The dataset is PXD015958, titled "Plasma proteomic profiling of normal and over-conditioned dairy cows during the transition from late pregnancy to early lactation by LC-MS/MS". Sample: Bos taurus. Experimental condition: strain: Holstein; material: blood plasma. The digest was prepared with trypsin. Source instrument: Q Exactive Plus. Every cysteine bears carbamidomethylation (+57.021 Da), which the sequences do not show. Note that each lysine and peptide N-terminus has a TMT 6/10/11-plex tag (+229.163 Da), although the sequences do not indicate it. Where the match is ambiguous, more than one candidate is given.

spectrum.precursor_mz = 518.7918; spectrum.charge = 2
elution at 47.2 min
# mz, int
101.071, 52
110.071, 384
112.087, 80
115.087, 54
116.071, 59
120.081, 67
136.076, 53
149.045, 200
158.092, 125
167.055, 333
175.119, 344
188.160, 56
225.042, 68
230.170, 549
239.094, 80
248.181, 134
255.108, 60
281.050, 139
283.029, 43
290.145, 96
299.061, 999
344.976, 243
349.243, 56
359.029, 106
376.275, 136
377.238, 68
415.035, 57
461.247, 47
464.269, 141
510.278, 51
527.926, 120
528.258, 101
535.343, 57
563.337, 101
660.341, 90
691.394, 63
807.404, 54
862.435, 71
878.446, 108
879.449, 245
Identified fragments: 101.071 Imm-Q; 112.087 Imm-R-17; 120.081 Imm-F; 158.092 y(1)-17; 175.119 y(1); 230.170 cleaved tag; 349.243 a(1); 377.238 b(1); 464.269 b(2); 510.278 prec-17^2+; 535.343 a(3); 563.337 b(3); 660.341 y(6); 691.394 b(4)
Peptide call: FSVQGNR
Posterior probability: 0.99
Modifications: only the fixed ones; Theoretical neutral mass: 1035.5664 Da; Precursor mass error: +2.5 ppm; Explained intensity: 31%; Bond coverage: 5 of 6; Observed mass: 1035.569 Da